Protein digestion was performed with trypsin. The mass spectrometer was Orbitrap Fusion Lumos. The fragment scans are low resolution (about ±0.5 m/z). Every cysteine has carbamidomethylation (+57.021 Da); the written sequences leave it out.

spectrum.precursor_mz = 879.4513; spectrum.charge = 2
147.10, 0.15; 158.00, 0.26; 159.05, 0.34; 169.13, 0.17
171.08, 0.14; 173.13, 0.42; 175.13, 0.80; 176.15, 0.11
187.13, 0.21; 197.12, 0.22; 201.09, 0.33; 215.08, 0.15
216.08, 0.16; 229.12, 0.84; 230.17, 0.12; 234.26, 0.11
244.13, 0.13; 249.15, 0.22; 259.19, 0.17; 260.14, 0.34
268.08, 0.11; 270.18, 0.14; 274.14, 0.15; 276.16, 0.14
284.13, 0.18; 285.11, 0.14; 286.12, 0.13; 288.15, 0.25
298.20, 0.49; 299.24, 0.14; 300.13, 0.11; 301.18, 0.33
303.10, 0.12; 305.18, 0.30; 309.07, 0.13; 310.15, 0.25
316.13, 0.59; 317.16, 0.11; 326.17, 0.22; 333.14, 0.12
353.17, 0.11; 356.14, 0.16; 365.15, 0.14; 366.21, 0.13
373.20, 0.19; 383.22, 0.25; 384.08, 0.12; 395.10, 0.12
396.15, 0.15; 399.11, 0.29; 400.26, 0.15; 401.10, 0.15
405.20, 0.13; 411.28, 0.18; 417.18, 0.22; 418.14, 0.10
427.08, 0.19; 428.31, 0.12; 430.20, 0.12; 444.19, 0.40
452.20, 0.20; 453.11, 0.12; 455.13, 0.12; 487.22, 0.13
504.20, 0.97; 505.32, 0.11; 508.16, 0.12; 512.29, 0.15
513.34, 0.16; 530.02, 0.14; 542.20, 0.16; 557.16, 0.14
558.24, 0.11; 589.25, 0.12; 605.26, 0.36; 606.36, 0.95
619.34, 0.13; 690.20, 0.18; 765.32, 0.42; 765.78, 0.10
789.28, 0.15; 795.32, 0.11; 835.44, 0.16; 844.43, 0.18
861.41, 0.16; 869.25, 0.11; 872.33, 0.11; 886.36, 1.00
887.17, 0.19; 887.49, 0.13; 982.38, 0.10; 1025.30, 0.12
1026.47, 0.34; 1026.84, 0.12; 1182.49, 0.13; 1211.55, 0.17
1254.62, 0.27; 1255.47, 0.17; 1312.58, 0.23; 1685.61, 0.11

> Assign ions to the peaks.
175.13 -> y1+ +R, 276.16 -> y2+ +T, 504.20 -> y4+ +NN, 619.34 -> y5+ +D, 690.20 -> y6+ +A, 789.28 -> y7+ +V, 886.36 -> y8+ +P, 444.19 -> y8++, 765.32 -> y13++, 229.12 -> b2+ +LD, 316.13 -> b3+ +S, 872.33 -> b7+, 1254.62 -> b11+, 373.20 -> y3-NH3+, 487.22 -> y4-NH3+, 1211.55 -> y10-NH3+, 1312.58 -> y11-NH3+, 298.20 -> b3-H2O+, 411.28 -> b4-H2O+, 512.29 -> b5-H2O+, 201.09 -> a2+, 288.15 -> a3+, 844.43 -> a7+, 159.05 -> imm. W, 505.32 -> y4+ iso1, 887.17 -> y8+ iso1, 1255.47 -> b11+ iso1

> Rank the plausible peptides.
LDSITWRPVADNNTR
Confidence in the match: 0.99

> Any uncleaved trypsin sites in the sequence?
None.

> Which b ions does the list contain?
b2, b3, b7 and b11.

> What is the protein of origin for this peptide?
Glutathione-binding protein GsiB (gsiB, Q8X6V9), residues 215 to 229.